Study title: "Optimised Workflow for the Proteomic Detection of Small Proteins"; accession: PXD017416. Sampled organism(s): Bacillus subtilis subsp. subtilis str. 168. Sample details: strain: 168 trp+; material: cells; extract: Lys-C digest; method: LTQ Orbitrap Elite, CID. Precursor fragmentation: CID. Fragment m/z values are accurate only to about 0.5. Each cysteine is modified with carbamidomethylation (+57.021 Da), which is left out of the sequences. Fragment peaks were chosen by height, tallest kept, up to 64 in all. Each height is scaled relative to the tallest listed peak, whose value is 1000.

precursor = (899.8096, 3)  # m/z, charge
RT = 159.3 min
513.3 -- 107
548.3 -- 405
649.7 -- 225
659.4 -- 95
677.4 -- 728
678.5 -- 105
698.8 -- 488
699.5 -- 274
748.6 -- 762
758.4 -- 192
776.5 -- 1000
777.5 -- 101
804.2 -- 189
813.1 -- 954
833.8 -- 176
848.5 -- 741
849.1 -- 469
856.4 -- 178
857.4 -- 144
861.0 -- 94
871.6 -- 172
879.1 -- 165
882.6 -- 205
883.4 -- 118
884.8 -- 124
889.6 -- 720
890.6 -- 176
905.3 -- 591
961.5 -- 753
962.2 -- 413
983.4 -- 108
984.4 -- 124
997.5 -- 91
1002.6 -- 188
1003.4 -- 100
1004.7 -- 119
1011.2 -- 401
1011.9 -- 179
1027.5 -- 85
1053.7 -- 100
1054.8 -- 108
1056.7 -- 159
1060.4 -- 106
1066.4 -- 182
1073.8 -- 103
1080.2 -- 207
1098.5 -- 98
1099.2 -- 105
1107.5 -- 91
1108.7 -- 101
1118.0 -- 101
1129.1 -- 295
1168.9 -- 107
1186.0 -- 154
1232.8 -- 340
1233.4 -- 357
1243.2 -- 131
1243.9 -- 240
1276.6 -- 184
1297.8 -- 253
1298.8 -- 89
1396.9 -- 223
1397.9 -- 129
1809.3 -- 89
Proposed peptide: LDQILEGK[Carbamyl]LDEVVEALIVEDQASK, 50%; alternatively [Carbamyl]-LDQILEGKLDEVVEALIVEDQASK, 20%
Fragment ions for the leading candidate:
776.5 → y7
813.1 → b14++
748.6 → b13++
961.5 → b17++
848.5 → b15++
677.4 → y6
889.6 → y8
905.3 → b16++
698.8 → b12++
548.3 → y5
1011.2 → b18++
1232.8 → b22++
1297.8 → b11
649.7 → b11++
1396.9 → b12
758.4 → y7-H2O
804.2 → b14-H2O++
1002.6 → y9
1276.6 → b23++
890.6 → y8 isotope
1056.7 → y10-NH3
1397.9 → b12 isotope
678.5 → y6 isotope
1073.8 → y10
777.5 → y7 isotope
1053.7 → b9
659.4 → y6-H2O
1298.8 → b11 isotope